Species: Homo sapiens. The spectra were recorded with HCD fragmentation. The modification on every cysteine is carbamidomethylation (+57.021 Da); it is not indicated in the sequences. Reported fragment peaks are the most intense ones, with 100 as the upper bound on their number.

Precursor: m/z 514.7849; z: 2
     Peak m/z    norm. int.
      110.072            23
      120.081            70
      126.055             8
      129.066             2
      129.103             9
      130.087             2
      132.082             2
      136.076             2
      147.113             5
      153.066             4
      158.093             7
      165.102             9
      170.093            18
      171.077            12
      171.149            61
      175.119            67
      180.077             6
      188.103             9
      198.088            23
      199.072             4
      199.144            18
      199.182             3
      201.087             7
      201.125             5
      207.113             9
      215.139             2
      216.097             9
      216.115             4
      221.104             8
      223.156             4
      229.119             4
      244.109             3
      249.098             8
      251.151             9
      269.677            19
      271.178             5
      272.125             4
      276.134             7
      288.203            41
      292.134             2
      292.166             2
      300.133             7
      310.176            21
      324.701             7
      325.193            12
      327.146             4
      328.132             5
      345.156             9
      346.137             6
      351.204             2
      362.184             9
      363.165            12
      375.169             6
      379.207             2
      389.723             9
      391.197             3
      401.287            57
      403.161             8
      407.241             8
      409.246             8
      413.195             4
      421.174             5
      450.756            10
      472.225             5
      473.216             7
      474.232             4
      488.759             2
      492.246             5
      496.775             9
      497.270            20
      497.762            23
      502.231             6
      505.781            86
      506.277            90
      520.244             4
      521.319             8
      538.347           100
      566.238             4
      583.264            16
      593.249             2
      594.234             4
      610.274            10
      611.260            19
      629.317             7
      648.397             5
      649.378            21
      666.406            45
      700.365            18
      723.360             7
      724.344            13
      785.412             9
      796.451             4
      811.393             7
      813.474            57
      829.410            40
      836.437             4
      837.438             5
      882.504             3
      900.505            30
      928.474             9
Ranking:
1. QSFQHLLR | 0.99
PTMs: none
Theoretical neutral mass: 1027.5563 Da
Mass error: -1.0 ppm
Share of listed intensity explained: 64%
From protein: Alpha-1-antichymotrypsin (SERPINA3, P01011)
Protein positions: 117-124
Taxon: Homo sapiens
Stretches of unproven order: none
Peak labels:
ion	m/z
y1 +R	175.12
y2 +L	288.20
y3 +L	401.29
y4 +H	538.35
y4(2+)	269.68
y5 +Q	666.41
y6 +F	813.47
y6(2+)	407.24
y7 +S	900.51
y7(2+)	450.76
b2 +QS	216.10
b3 +F	363.17
y1-17	158.09
y2-17	271.18
y4-17	521.32
y5-17	649.38
y5-17(2+)	325.19
y6-17	796.45
y7-18	882.50
b2-18	198.09
b2-17	199.07
b3-18	345.16
b3-17	346.14
b4-18	473.22
b5-18	610.27
b5-17	611.26
b6-18	723.36
b6-17	724.34
b6-18(2+)	362.18
b7-18	836.44
a2	188.10
p-18(2+)	505.78
p-17(2+)	506.28
internal HL-28	223.16
internal HL	251.15
internal FQ	276.13
internal QHL	379.21
internal FQH	413.20
H immonium	110.07
F immonium	120.08